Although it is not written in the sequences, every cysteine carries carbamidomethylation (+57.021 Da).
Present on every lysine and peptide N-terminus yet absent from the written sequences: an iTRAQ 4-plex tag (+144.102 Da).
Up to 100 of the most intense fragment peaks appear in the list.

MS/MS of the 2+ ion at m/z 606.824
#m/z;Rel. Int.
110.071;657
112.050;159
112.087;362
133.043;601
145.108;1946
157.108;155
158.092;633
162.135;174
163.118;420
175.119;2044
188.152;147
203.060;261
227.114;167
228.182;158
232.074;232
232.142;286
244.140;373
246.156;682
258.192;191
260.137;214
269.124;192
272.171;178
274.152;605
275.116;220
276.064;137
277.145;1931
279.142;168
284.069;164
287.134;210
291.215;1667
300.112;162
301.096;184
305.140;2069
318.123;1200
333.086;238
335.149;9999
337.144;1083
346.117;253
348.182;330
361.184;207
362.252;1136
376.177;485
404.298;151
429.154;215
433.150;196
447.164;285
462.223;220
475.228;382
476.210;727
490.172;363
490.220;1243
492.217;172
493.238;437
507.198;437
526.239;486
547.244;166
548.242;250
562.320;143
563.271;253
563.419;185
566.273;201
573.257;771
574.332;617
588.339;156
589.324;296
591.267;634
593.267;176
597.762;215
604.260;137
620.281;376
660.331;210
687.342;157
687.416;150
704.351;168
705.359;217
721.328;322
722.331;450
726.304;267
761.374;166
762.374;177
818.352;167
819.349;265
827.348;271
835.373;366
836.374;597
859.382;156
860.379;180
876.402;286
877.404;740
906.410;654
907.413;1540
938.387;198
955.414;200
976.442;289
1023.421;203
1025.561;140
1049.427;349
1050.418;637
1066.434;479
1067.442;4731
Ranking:
1. EHDLPDAK | 0.90
PTMs: only the fixed ones; Formula: C47[13C]6H85N13[15N]2O17; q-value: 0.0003; From protein: Outer dynein arm-docking complex subunit 4 (Odad4, Q9D4B2); Neutral mass: 1211.633 Da; Stretches of unproven order: H2-D3, P5-D6
Fragment ions: y1 291.215 | y2 362.252 | y4 574.332 | y5 687.416 | b1 274.152 | b3 526.239 | a1 246.156 | imm. H 110.071 | tag ion 145.108

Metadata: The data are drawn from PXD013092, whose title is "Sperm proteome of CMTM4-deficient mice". The sample analysed here came from Mus musculus. Pooled sperm proteins reduced with DTT, alkylated with iodoacetamide, trypsin digested overnight, iTRAQ labelled; analysed on a Q Exactive. Recorded for this sample: material: sperm; itraq mix: Cmtm4 knockout and wild type. Enzyme used for proteolysis: trypsin. Note that the instrument was Q Exactive.